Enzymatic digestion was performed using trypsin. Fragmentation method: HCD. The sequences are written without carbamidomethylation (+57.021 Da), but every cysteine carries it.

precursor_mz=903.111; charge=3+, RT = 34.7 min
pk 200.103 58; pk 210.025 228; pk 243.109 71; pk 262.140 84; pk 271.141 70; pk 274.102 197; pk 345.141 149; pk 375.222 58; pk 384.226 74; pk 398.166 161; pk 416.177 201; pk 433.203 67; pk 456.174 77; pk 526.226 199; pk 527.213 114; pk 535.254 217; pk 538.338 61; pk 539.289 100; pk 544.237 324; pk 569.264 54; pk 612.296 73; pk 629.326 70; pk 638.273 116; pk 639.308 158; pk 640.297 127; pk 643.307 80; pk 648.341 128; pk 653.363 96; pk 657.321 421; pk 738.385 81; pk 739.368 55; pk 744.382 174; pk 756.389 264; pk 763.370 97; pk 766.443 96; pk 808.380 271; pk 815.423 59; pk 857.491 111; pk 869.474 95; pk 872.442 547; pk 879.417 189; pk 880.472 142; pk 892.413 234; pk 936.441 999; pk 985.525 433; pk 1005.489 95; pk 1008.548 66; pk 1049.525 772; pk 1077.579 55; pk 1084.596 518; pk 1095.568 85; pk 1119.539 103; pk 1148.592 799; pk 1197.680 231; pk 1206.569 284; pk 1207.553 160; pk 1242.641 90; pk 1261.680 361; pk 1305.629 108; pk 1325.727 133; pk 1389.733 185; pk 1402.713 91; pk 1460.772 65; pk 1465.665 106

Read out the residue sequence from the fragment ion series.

From precursor m/z 903.111 and charge 3+, the neutral mass comes to 2706.311 Da.

Start at 19.018 (water plus a proton) and follow the y series from the C-terminus:
y2 262.140: +243.122 = a gap that could be D + K, or R + S
y3 375.222: +113.082 = L/I
y4 535.254: +160.032 = C(+57.02)
y5 648.341: +113.087 = L/I
y6 763.370: +115.029 = D
y7 892.413: +129.043 = E
y8 1005.489: +113.076 = L/I
y9 1119.539: +114.050 = N
y10 1206.569: +87.030 = S
y11 1305.629: +99.060 = V
y12 1465.665: +160.036 = C(+57.02)
End of the y ladder to MH+: 1241.65 = an unassigned stretch

b-ion ladder, read starting at the N-terminus, from a single proton (1.007):
b ion 538.338: +537.331 = an unassigned stretch
b ion 653.363: +115.025 = D
b ion 766.443: +113.080 = L/I
b ion 880.472: +114.029 = N
b ion 1008.548: +128.076 = Q
b ion 1095.568: +87.020 = S
b ion 1242.641: +147.073 = F

Combined: [537.331 Da]DLNQSFCVSNLEDLCL[243.122 Da]. These steps give only the mass of each gap. Any L could be I.

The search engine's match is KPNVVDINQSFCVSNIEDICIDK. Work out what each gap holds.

- KPNVV: calculated 537.327, observed 537.331
- DK: calculated 243.122, observed 243.122
Whole peptide: calculated 2706.299 Da, measured 2706.311.

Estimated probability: 0.99
Ion assignments: 262.140: y2, 375.222: y3, 535.254: y4, 648.341: y5, 763.370: y6, 892.413: y7, 1005.489: y8, 1119.539: y9, 1206.569: y10, 1305.629: y11, 1465.665: y12, 538.338: b5, 653.363: b6, 766.443: b7, 880.472: b8, 1008.548: b9, 1095.568: b10, 1242.641: b11, 1077.579: b10-H2O, 539.289: b10-H2O²⁺
Likely also present: TGDAAQIVIGAGINMAM[Oxidation]R/2 at m/z 902.96, with 274.102: b3, 345.141: b4, 416.177: b5, 544.237: b6, 638.273: y5, 657.321: b7, 756.389: b8, 808.380: y7, 869.474: b9, 879.417: y8, 936.441: y9, 1049.525: y10, 1148.592: y11, 1261.680: y12, 1389.733: y13, 1460.772: y14